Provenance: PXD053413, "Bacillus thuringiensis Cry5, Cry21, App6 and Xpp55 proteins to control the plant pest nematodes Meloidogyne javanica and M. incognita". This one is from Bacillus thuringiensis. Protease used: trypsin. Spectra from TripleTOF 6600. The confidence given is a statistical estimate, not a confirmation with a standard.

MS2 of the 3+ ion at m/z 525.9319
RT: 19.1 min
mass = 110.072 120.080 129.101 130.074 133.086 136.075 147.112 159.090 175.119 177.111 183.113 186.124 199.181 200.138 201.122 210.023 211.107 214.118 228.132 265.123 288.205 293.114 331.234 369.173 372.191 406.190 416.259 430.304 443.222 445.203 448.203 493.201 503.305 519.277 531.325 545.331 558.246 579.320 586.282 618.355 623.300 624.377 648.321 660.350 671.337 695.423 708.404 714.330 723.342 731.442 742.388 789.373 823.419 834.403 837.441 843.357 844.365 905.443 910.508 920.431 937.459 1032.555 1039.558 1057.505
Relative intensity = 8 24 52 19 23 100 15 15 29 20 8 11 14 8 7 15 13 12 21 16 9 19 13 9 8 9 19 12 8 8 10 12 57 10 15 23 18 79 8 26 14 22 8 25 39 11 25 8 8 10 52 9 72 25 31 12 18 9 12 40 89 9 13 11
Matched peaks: Y immonium at 136.075 | y(4) at 579.320 | y(5) at 742.388 | b(6) at 671.337 | y(1) at 175.119 | b(7) at 834.403 | y(3) at 416.259 | b(5) at 558.246 | y(2) at 288.205 | y(6) at 905.443 | b(3) at 372.191
Top hit: NEKGELYYYQIR 0.99
Formula: C72H106N18O22; Intensity explained: 28%; Bonds covered: 8 of 11; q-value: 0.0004; Measured neutral mass: 1574.774 Da